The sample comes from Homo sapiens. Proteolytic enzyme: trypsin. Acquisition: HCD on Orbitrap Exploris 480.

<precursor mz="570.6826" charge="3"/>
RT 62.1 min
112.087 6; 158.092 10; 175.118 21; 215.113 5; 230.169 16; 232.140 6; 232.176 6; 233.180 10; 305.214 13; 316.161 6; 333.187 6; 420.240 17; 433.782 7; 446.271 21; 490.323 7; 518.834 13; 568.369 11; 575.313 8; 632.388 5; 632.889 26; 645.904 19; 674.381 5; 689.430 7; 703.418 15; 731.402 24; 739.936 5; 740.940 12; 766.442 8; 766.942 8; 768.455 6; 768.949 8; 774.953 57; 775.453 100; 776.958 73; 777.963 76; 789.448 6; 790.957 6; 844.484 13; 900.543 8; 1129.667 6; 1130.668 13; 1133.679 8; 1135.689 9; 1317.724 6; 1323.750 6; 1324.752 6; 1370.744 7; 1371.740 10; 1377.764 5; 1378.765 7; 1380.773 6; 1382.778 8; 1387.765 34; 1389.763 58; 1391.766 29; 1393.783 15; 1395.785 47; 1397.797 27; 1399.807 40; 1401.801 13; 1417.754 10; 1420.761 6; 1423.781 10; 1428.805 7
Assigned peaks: no ion series assigned
Peptide call: no peptide assigned